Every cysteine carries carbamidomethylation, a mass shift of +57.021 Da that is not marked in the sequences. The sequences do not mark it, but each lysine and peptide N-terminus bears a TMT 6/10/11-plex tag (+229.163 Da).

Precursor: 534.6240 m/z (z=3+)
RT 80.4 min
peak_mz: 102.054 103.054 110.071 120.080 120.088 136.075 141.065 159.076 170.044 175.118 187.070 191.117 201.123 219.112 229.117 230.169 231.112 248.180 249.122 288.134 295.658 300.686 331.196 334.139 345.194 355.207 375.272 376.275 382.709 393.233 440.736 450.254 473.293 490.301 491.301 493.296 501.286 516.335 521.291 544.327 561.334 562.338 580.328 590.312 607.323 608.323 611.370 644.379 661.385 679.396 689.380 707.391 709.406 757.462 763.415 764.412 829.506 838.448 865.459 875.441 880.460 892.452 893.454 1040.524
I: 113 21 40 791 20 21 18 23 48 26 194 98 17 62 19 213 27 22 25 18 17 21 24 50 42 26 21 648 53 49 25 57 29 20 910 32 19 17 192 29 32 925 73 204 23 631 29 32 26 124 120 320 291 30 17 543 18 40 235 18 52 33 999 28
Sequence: YGASVGEFADK
Assignment confidence: near certain, 99%
Chemical formula: C67[13C]8H114N14[15N]2O22; Theoretical neutral mass: 1600.8503 Da; Explained intensity: 91%; From protein: ATP synthase subunit b (ATP5PB, A0ABI7Z181); Position in protein: 146-156; Protein's organism: Felis catus; Observed mass: 1600.850 Da
Peak identities: Imm-E 102.05; Imm-F 120.08; Imm-Y 136.08; AS-H2O internal 141.07; AS internal 159.08; GE internal 187.07; FA-CO internal 191.12; FA internal 219.11; whole tag 230.17; GEF internal 334.14; y4++ 355.21; y1 376.28; b1 393.23; b2 450.25; y2-H2O 473.29; y2 491.30; a3 493.30; b3 521.29; y3-H2O 544.33; y3 562.34; a4 580.33; b4-H2O 590.31; b4 608.32; a5 679.40; b5-H2O 689.38; b5 707.39; y4 709.41; b6 764.41; y5 838.45; a7 865.46; b7-H2O 875.44; b7 893.45; b8 1040.52

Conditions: The analysed material came from Felis catus. Proteins were digested with trypsin. Analysis was carried out on Orbitrap Fusion Lumos.